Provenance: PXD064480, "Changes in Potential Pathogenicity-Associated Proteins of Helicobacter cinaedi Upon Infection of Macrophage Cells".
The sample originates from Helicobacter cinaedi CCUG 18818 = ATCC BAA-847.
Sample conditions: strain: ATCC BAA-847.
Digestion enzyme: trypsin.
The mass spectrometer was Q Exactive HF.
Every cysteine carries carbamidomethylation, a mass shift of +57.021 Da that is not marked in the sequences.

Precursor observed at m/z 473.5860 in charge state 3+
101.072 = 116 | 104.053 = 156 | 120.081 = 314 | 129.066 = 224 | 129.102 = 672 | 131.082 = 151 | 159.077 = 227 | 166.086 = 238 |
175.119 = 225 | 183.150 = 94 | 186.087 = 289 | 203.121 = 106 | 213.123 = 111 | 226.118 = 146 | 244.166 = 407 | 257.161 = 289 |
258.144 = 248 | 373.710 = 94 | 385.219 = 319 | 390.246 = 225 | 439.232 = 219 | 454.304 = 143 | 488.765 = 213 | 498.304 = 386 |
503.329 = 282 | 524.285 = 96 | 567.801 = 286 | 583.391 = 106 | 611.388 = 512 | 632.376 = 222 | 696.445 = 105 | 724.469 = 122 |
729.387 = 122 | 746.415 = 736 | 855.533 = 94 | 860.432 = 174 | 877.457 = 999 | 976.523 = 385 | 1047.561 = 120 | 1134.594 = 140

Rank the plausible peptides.
#1 AGGVSAVMNEISKR [very high]

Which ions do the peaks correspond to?
y1 175.119
y3 390.246
y4 503.329
y5 632.376
y6 746.415
y6++ 373.710
y7 877.457
y7++ 439.232
y8 976.523
y8++ 488.765
y9 1047.561
y9++ 524.285
y10 1134.594
y10++ 567.801
b2 129.066
b3 186.087
y6-NH3 729.387
y7-NH3 860.432
a2 101.072
int SA-CO 131.082
int SA 159.077
int VSA 258.144
immonium M 104.053
Probably mixed in: RLDLLINKPIPK [z=3] - y2 244.166, b3 385.219, y4 454.304, b4 498.304, b5 611.388, y6 696.445, b6 724.469